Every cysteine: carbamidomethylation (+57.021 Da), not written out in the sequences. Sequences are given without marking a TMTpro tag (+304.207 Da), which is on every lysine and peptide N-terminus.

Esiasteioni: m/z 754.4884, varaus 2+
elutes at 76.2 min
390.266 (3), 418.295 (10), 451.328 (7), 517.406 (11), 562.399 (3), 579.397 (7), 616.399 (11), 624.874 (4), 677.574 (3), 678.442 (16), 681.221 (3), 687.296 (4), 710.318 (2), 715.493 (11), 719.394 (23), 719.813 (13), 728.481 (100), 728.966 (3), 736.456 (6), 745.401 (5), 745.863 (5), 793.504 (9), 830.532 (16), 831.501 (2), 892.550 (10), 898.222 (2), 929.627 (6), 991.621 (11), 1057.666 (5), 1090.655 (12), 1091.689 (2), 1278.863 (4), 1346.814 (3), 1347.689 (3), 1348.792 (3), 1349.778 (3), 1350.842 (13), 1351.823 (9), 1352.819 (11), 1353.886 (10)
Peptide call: LVVVDVQK (0.99)
Calculated monoisotopic mass: 1506.9631 Da | Error: -0.5 ppm | Backbone bonds with an ion: 7 of 7 | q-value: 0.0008
Fragment assignments:
m/z 418.295: b1
m/z 451.328: y1
m/z 579.397: y2
m/z 678.442: y3
m/z 715.493: b4
m/z 793.504: y4
m/z 830.532: b5
m/z 892.550: y5
m/z 929.627: b6
m/z 991.621: y6
m/z 1057.666: b7
m/z 1090.655: y7

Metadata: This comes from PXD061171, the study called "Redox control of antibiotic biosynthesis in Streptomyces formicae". The sample comes from Streptomyces formicae. Sample conditions: material: whole-cell biomass; medium: SFM agar; time: 5 days growth. Digest: trypsin. Instrument: Orbitrap Eclipse; fragmentation: CID.